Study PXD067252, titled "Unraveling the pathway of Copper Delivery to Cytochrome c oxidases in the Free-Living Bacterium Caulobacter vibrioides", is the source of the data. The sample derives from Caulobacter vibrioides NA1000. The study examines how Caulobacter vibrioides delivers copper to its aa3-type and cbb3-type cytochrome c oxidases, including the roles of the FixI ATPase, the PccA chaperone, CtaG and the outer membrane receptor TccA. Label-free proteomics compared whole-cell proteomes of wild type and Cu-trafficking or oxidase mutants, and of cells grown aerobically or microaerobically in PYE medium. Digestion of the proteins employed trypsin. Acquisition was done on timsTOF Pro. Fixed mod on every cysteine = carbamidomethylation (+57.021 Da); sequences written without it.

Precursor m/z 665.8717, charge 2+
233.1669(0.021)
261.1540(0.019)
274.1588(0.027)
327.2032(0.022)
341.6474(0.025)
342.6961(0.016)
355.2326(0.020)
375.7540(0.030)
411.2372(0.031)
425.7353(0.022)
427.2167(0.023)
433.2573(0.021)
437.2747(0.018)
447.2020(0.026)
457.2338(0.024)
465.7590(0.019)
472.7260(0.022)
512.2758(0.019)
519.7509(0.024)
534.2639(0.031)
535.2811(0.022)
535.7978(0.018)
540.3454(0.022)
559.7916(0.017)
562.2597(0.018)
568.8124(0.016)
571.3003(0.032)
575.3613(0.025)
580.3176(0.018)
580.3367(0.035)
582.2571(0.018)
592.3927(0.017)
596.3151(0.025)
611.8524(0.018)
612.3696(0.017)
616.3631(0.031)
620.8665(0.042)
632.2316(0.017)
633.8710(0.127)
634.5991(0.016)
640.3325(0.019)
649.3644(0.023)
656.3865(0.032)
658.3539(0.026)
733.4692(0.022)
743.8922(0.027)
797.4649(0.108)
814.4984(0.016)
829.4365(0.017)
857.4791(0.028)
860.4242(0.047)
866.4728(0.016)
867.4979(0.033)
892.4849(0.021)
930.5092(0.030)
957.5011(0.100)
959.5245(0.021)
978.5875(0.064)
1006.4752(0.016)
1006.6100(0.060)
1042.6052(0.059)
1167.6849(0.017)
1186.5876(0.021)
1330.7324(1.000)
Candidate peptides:
- M[+15.9949]GLRPILCINK | 90%
Precursor error: +2.1 ppm; Cleavages seen: 6 of 10; Species: Caulobacter vibrioides; Residues the ladder does not order: M1-R4, N10-K11
Identified fragments: 261.1540 (y2), 342.6961 (b6^2), 534.2639 (y4), 535.7978 (b9^2), 571.3003 (b5), 633.8710 (p-CH4SO^2), 733.4692 (b7-CH4SO), 797.4649 (b7), 857.4791 (y7), 957.5011 (b8), 1330.7324 (p)